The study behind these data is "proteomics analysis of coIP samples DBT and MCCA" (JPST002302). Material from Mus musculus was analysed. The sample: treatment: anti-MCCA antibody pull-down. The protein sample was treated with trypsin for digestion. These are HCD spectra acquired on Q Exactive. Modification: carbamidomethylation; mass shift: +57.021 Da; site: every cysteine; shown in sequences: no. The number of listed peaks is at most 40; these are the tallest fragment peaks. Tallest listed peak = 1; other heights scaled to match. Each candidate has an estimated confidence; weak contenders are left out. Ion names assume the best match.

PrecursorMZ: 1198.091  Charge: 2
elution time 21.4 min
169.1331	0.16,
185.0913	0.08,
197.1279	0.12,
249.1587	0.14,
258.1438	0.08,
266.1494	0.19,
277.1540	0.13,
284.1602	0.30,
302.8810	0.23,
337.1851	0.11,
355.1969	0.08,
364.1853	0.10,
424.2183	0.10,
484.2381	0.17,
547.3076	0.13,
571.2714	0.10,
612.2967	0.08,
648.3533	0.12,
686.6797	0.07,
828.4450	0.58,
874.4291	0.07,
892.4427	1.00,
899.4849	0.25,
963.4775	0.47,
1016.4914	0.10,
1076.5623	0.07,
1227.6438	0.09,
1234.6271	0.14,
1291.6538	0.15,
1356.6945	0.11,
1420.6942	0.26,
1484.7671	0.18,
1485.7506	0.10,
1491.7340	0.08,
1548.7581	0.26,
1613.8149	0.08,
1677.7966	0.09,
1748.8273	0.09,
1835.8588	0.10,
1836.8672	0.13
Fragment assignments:
internal PV-CO	169.13
internal SP	185.09
internal PV	197.13
a2	249.16
y2-H2O	258.14
internal SPV-H2O	266.15
b2	277.15
internal SPV	284.16
internal PVSA	355.20
b3	364.19
internal PVSAE	484.24
y5	547.31
y6	648.35
y8-CH4SO	828.45
y8-H2O	874.43
y8	892.44
y9-CH4SO	899.48
y9	963.48
y21++	1016.49
y10	1076.56
y12	1234.63
y13	1291.65
y14-CH4SO	1356.69
y14	1420.69
y15	1491.73
y16	1548.76
y17	1677.80
y18	1748.83
y19	1835.86
y19 M+1	1836.87
Shortlist:
1. YLSPVSAEGAQ[+0.9840]GGTIAPM[+15.9949]TGTIEK | probable
Modified residues: deamidation on Q11 and oxidation on M18
Chemical formula: C103H167N25O38S
Matched intensity: 83%
Bonds covered: 15 of 23
Taxon: Mus musculus
Order not shown by the fragments: Y1-L2, P4-V5, G13-T14, P17-M18, G20-K24